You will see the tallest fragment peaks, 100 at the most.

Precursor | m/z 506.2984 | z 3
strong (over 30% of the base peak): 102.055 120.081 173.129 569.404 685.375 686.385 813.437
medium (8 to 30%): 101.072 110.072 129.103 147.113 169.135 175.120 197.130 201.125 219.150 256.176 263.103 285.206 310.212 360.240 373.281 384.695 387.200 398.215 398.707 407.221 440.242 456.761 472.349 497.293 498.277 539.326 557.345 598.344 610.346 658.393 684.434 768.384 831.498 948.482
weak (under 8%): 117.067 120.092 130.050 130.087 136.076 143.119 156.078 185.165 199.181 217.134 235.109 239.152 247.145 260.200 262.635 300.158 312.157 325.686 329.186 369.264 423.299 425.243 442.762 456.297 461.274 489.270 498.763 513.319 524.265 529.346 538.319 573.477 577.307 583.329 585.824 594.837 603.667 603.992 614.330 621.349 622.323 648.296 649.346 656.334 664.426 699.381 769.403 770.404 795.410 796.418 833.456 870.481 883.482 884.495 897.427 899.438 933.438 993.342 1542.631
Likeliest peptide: VRISTEFDPVLLK 99%
Formula: C70H117N17O20
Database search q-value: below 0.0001
From protein: Uncharacterized protein family (UPF0175) (SAMN02745219_02624, A0A1M6JJN1)
Neutral mass: 1515.873 Da
Peaks accounted for:
E immonium: 102.055
F immonium: 120.081
y1-H2O: 129.103
y1-NH3: 130.087
y1: 147.113
b2-NH3: 239.152
b2: 256.176
y2: 260.200
y5²⁺: 285.206
internal-PVL: 310.212
internal-DPV: 312.157
b3: 369.264
y3: 373.281
internal-PVLL: 423.299
internal-DPVL: 425.243
b4: 456.297
y4: 472.349
a5: 529.346
b5-H2O: 539.326
b5: 557.345
y5: 569.404
a6: 658.393
y6: 684.434
b6: 686.385
y7: 831.498
b7: 833.456
b8: 948.482

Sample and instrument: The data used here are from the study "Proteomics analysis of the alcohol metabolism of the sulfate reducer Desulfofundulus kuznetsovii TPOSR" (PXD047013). Origin (species): Desulfofundulus sp. TPOSR. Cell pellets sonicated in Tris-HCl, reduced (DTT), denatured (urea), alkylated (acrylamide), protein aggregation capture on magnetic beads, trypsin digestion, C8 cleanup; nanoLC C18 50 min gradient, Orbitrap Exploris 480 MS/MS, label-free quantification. Sample conditions: strain: TPOSR (DSM 110707); genome: GCF_011393055.1; material: cells; treatment: lactate (20 mM) as electron donor; time: mid-exponential phase. Cleaved with trypsin. Fragmentation was carried out by HCD, with Orbitrap Exploris 480 as the instrument.